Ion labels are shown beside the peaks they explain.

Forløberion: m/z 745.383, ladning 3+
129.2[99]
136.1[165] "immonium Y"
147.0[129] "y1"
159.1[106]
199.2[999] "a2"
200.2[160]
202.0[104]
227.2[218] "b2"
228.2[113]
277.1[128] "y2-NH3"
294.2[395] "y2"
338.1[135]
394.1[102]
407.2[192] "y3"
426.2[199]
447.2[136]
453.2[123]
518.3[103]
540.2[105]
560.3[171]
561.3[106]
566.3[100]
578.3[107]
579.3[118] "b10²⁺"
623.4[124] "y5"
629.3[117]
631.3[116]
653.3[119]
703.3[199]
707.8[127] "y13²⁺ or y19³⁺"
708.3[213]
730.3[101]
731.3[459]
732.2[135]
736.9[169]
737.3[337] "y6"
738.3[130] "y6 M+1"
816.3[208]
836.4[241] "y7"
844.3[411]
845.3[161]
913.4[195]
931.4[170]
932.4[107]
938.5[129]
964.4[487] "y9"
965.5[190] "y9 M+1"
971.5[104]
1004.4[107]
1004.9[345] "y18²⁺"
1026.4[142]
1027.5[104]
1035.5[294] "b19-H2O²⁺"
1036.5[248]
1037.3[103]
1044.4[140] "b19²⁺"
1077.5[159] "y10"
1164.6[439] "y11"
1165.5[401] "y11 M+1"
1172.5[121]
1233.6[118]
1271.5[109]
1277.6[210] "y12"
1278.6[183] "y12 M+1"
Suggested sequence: IIYDDAEHLSIGAVNSEIFK
Confidence in the match: 99%
Molecular formula: C101H156N24O33 | Calculated mass: 2233.1267 Da | Cleavages seen: 11 of 19 | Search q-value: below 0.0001 | Protein's organism: Trichodesmium erythraeum | Precursor neutral mass: 2233.127 Da | Residues whose order the peaks leave open: Y3-H8, G12-A13, S16-E17

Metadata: Sample source (organism): Trichodesmium erythraeum IMS101. Experimental condition: strain: IMS101. Digestion enzyme: trypsin. Instrument used: Orbitrap Fusion. Low-resolution MS/MS; allow 0.5 m/z on fragment masses.